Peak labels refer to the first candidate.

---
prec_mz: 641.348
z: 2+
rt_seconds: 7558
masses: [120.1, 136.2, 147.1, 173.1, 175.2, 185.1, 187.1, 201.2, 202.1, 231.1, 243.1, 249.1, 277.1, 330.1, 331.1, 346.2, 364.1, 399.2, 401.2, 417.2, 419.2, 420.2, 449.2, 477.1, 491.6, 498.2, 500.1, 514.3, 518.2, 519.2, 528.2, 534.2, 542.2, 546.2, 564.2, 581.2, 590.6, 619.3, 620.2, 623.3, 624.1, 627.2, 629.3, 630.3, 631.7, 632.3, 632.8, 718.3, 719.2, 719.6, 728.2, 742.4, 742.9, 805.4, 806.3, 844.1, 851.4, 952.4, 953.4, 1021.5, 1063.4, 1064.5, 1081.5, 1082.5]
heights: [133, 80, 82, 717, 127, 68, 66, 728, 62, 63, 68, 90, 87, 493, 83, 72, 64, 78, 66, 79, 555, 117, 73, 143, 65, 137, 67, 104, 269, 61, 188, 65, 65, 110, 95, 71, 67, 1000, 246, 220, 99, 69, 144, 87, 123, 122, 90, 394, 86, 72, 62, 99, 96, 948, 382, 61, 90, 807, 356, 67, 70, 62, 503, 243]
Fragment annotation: 175.2 -> y1 +R, 419.2 -> y3 +PF, 518.2 -> y4 +V, 619.3 -> y5 +T, 718.3 -> y6 +V, 805.4 -> y7 +S, 952.4 -> y8 +F, 1081.5 -> y9 +E, 201.2 -> b2 +SL, 330.1 -> b3 +E, 477.1 -> b4 +F, 564.2 -> b5 +S, 401.2 -> y3-H2O, 1063.4 -> y9-H2O, 546.2 -> b5-H2O, 173.1 -> a2, 449.2 -> a4, 632.3 -> precursor-H2O^2, 120.1 -> immonium F, 420.2 -> y3 M+1, 519.2 -> y4 M+1, 620.2 -> y5 M+1, 719.2 -> y6 M+1, 806.3 -> y7 M+1, 953.4 -> y8 M+1, 1082.5 -> y9 M+1
Leading candidate: SLEFSVTVPFR 0.99
Molecular formula: C60H92N14O17; Calculated mass: 1280.6765 Da; Share of listed intensity explained: 73%; Cleavages seen: 8 of 10; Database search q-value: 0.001; From protein: L antigen family member 3 (Ctag2l1, A3KG45); Location: 115-125; Organism: Mus musculus

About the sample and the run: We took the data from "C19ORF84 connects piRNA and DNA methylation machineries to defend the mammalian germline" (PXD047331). Sample organism: Mus musculus. Proteolytic enzyme: trypsin. The spectra come from Orbitrap Fusion Lumos, and fragmentation was by HCD. Fragments were measured at unit resolution, so match them within 0.5 m/z.